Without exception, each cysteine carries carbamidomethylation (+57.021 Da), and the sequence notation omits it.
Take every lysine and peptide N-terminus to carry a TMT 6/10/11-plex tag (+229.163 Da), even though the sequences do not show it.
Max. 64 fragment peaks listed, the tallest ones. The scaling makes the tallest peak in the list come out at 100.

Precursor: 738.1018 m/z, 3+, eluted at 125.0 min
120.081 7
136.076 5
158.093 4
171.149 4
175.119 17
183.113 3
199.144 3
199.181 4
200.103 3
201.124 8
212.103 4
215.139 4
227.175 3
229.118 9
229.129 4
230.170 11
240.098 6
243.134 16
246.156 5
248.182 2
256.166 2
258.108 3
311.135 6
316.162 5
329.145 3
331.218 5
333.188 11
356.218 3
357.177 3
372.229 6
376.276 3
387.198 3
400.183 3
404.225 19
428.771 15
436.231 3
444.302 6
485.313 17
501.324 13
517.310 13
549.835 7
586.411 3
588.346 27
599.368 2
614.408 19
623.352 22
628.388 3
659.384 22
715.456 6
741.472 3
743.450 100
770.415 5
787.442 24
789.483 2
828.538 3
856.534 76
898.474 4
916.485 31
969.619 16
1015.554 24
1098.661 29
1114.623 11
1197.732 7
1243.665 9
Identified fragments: 175.119 = y1, 246.156 = y2, 333.188 = y3, 404.225 = y4, 517.310 = y5, 588.346 = y6, 659.384 = y7, 787.442 = y8, 916.485 = y9, 1015.554 = y10, 1114.623 = y11, 1243.665 = y12, 331.218 = b1, 444.302 = b2, 501.324 = b3, 614.408 = b4, 743.450 = b5, 856.534 = b6, 969.619 = b7, 1098.661 = b8, 1197.732 = b9, 158.093 = y1-NH3, 229.129 = y2-NH3, 316.162 = y3-NH3, 387.198 = y4-NH3, 770.415 = y8-NH3, 898.474 = y9-H2O, 586.411 = a4, 715.456 = a5, 828.538 = a6, 171.149 = int(VV-CO), 199.144 = int(VV), 199.181 = int(II-CO), 200.103 = int(QA), 201.124 = int(EV-CO), 215.139 = int(LE-CO), 227.175 = int(II), 229.118 = int(EV), 240.098 = int(EQ-H2O), 243.134 = int(LE), 256.166 = int(AAI), 258.108 = int(EQ), 311.135 = int(EQA-H2O), 329.145 = int(EQA), 356.218 = int(LEI), 357.177 = int(VEQ), 400.183 = int(EQAA), 230.170 = intact tag
Sequence: TIGLEIIEVVEQAAIASAR (prob. 99%)
Modified residues: only the fixed ones; Chemical formula: C95[13C]4H171N24[15N]O31; Precursor error: +7.2 ppm; Bonds covered: 18 of 18; Source protein: D-fructose 1,6-bisphosphatase class 2/sedoheptulose 1,7-bisphosphatase (Synpcc7942_0505, Q31QY2); Taxon: Synechococcus elongatus; Neutral mass: 2211.284 Da; Order not shown by the fragments: none

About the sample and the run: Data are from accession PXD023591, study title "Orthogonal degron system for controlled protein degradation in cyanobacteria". The sample derives from Synechococcus elongatus PCC 7942 = FACHB-805. Sample conditions: strain: PCC 7942; method: TMT labelling, nanoLC-MS/MS Q Exactive HF-X, HCD DDA; mixed conditions: uninduced, 2 h induced, 4 h induced degron system (3 replicates each). The protease used was trypsin.